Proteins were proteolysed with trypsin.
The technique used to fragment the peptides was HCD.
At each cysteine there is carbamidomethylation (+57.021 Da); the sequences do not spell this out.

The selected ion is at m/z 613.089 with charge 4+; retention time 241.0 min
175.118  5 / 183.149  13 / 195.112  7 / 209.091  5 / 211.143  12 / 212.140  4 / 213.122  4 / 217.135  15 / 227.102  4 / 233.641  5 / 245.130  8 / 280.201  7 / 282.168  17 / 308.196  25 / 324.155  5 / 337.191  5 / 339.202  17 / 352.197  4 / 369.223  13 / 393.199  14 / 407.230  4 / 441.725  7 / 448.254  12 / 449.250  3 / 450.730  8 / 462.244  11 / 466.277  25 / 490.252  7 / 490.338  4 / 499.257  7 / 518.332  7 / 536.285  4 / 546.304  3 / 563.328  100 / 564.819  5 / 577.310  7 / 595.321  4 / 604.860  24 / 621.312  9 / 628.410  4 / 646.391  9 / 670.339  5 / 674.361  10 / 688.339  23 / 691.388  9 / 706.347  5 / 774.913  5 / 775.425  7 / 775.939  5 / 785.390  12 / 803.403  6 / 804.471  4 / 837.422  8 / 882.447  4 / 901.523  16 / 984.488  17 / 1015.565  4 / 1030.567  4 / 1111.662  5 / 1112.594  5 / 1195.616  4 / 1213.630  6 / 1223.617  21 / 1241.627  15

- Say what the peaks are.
  y1+ (175.12); int(PL-CO) (183.15); int(PP) (195.11); b2-H2O+ (209.09); int(PL) (211.14); b2+ (227.10); y4++ (233.64); int(PF) (245.13); y5++ (282.17); int(PPL) (308.20); b3+ (324.16); int(PLQ) (339.20); y3-NH3+ (352.20); y3+ (369.22); b7-H2O++ (393.20); b8-H2O++ (441.73); y4-NH3+ (449.25); b8++ (450.73); b4-H2O+ (462.24); y4+ (466.28); b9-H2O++ (490.25); b9++ (499.26); int(PPLPL) (518.33); int(PPPPF) (536.29); y5-NH3+ (546.30); y5+ (563.33); b5+ (577.31); y11++ (604.86); b11++ (621.31); int(PPLPLQ) (646.39); y6-NH3+ (674.36); b6-H2O+ (688.34); y6+ (691.39); b6+ (706.35); b14++ (774.91); b7-H2O+ (785.39); b7+ (803.40); y7+ (804.47); b8-H2O+ (882.45); y8+ (901.52); y10+ (1111.66); a11+ (1213.63); b11-H2O+ (1223.62); b11+ (1241.63)

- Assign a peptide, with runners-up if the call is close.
  EPPRPEPPPPFPPLPLQPPPPR (secure)

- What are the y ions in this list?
  y1, y3, y4, y5, y6, y7, y8, y10 and y11.